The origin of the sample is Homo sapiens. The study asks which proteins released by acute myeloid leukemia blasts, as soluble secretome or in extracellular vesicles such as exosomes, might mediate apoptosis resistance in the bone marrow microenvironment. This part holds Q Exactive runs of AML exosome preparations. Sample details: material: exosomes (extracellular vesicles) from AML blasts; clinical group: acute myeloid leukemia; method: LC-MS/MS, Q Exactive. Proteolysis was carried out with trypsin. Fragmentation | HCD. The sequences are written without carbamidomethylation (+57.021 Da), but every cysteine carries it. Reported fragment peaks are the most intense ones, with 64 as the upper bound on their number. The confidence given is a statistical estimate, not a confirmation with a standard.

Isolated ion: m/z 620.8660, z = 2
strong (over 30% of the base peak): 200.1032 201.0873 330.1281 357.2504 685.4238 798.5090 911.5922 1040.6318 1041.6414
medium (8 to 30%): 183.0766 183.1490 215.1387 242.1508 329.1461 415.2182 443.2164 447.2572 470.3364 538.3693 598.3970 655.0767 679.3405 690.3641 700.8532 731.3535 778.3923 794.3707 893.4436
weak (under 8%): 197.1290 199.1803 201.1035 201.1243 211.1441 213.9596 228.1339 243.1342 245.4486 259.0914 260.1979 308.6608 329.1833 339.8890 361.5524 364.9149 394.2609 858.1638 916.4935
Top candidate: AQ(deam)EILSQLPIK (fairly high); else AQEILSQLPIK picked at isotope +1 (very low)
Elemental formula: C56H97N13O18
Protein match: Glutaredoxin-1 (GLRX, P35754)
Organism: Homo sapiens
Order taken from the database: A1-Q2, I10-K11
Ion assignments (first sequence): 260.1979 [y2], 357.2504 [y3], 470.3364 [y4], 598.3970 [y5], 685.4238 [y6], 798.5090 [y7], 911.5922 [y8], 1040.6318 [y9], 201.0873 [b2], 330.1281 [b3], 443.2164 [b4], 183.0766 [b2-H2O], 415.2182 [a4], 183.1490 [internal-LP-CO], 201.1243 [internal-LS], 211.1441 [internal-LP], 215.1387 [internal-EI-CO], 242.1508 [internal-QL], 243.1342 [internal-EI], 259.0914 [internal-Q(deam)E], 329.1833 [internal-LSQ]